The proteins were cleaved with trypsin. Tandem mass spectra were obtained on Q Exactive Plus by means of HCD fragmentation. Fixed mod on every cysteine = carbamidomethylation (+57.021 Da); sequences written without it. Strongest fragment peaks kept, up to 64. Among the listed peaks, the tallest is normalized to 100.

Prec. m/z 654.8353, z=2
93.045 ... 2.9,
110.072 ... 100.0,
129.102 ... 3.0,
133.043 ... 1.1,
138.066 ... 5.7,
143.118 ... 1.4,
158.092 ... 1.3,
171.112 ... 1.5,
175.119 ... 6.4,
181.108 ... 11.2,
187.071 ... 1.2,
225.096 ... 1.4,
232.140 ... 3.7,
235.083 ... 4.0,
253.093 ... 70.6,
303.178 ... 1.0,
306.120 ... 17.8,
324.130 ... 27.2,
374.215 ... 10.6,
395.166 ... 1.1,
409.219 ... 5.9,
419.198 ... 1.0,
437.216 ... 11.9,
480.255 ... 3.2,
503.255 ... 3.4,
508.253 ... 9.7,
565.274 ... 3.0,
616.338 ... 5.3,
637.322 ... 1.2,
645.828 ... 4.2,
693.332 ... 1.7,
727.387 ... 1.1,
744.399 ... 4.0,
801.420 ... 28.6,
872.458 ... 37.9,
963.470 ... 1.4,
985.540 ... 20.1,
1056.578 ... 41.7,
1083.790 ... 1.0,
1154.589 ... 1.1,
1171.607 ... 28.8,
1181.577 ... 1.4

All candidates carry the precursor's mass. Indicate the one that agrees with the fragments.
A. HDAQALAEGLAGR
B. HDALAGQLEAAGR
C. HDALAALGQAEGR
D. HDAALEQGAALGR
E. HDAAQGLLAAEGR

Best fit: B

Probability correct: 99%
Ion assignments:
110.07,Imm-H
158.09,y1-NH3+
175.12,y1+
187.07,DA internal
225.10,a2+
232.14,y2+
235.08,b2-H2O+
253.09,b2+
303.18,y3+
306.12,b3-H2O+
324.13,b3+
374.22,y4+
409.22,a4+
437.22,b4+
480.26,a5+
503.26,y5+
508.25,b5+
565.27,b6+
616.34,y6+
645.83,prec-H2O++
693.33,b7+
744.40,y7+
801.42,y8+
872.46,y9+
985.54,y10+
1056.58,y11+
1154.59,y12-NH3+
1171.61,y12+